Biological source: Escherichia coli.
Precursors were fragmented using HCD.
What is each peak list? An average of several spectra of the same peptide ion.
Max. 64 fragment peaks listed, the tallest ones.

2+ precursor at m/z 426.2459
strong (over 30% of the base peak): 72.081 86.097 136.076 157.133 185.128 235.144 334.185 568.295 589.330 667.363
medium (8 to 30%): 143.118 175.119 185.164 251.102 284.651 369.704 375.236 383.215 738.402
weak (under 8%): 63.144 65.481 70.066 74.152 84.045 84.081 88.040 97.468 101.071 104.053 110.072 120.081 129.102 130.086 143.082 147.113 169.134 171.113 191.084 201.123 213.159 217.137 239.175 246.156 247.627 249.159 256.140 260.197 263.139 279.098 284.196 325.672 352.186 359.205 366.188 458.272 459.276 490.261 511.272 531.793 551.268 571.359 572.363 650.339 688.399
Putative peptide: LAVGQHAR - secure, 99%
Mods: none; Share of listed intensity explained: 68%; Bond coverage: 7 of 7; Protein match: NAD-dependent dihydropyrimidine dehydrogenase subunit PreT (preT, P76440); Species: Escherichia coli; Order not fixed by the main ion series: none
Peak identities: V immonium 72.081, Q-NH3 immonium 84.045, L/I immonium 86.097, Q immonium 101.071, H immonium 110.072, int. AV-CO 143.118, a2 157.133, int. AV 171.113, y1 175.119, b2 185.128, y2 246.156, y4-NH3++ 247.627, y4++ 256.140, b3 284.196, y5++ 284.651, y6-NH3++ 325.672, y6++ 334.185, y3-NH3 366.188, y7++ 369.704, y3 383.215, y4 511.272, y5-NH3 551.268, y5 568.295, y6-NH3 650.339, y6 667.363, y7 738.402